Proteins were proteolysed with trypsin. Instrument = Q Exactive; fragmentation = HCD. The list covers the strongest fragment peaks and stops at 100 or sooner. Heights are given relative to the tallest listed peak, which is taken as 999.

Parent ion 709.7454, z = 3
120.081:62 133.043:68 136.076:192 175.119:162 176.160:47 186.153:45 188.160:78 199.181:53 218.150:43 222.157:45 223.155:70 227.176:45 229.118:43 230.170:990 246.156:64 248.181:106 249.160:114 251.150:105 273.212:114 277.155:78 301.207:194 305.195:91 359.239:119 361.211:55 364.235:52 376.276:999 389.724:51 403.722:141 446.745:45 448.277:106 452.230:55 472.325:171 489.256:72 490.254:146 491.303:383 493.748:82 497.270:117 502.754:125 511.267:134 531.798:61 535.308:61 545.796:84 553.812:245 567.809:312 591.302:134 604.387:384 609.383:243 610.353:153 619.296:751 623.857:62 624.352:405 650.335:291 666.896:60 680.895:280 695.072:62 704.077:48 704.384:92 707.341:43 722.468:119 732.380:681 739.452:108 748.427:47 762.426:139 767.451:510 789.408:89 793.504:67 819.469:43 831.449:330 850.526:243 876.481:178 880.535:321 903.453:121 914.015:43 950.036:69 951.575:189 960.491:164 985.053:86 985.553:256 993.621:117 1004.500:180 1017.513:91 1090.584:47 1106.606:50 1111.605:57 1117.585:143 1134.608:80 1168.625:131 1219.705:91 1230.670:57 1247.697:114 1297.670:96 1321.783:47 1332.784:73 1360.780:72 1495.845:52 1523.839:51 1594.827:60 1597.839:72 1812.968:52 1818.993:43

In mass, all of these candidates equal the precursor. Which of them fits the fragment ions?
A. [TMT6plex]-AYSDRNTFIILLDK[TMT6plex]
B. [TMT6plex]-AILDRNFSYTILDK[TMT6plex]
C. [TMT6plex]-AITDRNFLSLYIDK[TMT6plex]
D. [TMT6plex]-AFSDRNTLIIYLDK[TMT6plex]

D. Matches (b and y ions) = 12 for A, 10 for B, 15 for C and 25 for D.

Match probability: 0.99
Assigned peaks:
ion	m/z
y1	376.276
y2	491.303
y2++	246.156
y3	604.387
y4	767.451
y5	880.535
y6	993.621
y9	1321.783
y10++	739.452
y13++	914.015
b1	301.207
b2	448.277
b3	535.308
b4	650.335
b5++	403.722
b7++	511.267
b8	1134.608
b8++	567.809
b9	1247.697
b9++	624.352
b10	1360.780
b10++	680.895
b11	1523.839
b11++	762.426
b13++	876.481
b5-NH3	789.408
b6-NH3	903.453
b6-NH3++	452.230
b7-NH3	1004.500
b7-NH3++	502.754
b8-NH3	1117.585
b9-NH3	1230.670
a1	273.212
a9	1219.705
a10	1332.784
a11	1495.845
parent-NH3+++	704.077
internal LI-CO	199.181
internal LI	227.176
internal LD	229.118
internal IY-CO	249.160
internal IY	277.155
immonium F	120.081
immonium Y	136.076
tag ion	230.170